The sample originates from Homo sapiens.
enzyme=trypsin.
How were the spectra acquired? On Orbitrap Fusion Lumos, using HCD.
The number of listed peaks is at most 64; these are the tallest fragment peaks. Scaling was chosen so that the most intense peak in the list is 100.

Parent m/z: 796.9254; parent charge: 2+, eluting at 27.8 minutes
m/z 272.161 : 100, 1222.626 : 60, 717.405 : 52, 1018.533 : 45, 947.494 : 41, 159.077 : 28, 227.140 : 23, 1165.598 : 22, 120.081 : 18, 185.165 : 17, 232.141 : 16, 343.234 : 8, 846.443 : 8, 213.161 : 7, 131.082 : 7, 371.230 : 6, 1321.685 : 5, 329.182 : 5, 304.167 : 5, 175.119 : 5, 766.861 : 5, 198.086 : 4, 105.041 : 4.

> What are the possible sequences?
SALVGFATEPQFLGR [almost certain]

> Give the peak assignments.
imm(F) at 120.081, a2 at 131.082, b2 at 159.077, y1 at 175.119, LV-28 internal at 185.165, LV internal at 213.161, y2 at 232.141, b3 at 272.161, VGF internal at 304.167, a4 at 343.234, b4 at 371.230, y6 at 717.405, y7 at 846.443, y8 at 947.494, y9 at 1018.533, y10 at 1165.598, y11 at 1222.626, y12 at 1321.685